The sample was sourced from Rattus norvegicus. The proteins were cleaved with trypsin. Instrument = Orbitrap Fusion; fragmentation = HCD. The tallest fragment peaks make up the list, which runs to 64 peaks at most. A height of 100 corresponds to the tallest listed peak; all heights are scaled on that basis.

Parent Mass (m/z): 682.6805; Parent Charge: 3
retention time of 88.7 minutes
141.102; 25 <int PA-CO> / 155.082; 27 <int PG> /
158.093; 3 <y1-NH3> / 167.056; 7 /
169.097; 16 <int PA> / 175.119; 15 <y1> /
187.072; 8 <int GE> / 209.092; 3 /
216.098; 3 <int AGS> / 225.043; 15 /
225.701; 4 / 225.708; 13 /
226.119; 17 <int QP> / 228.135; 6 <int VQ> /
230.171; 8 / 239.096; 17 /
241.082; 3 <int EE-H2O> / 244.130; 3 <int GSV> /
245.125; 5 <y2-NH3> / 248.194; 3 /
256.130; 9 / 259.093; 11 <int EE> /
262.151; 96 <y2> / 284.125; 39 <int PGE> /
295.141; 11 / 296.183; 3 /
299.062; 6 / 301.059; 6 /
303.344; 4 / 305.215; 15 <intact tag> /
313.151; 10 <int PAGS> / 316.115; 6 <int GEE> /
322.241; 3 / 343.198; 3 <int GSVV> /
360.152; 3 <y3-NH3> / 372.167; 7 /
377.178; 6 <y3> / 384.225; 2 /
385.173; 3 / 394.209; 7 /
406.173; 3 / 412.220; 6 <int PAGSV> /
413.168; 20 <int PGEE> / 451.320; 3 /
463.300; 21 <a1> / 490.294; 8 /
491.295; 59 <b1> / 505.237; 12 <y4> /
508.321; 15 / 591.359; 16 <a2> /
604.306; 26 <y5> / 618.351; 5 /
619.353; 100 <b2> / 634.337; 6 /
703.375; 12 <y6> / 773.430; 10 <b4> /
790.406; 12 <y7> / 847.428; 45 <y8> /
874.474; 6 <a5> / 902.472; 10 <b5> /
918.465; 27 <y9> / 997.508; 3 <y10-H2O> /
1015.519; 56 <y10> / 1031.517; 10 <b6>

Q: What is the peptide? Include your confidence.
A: [+304.2071]-WQPGEEPAGSVVQDSR (confidence 0.99)

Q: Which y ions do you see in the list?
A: y1, y2, y3, y4, y5, y6, y7, y8, y9 and y10.

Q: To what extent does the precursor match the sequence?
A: The computed m/z is 682.6786; the error is therefore +2.8 ppm.

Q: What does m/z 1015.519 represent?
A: The peak at m/z 1015.519 comes from y10, that is, the last 10 residues (PAGSVVQDSR), charge 1+.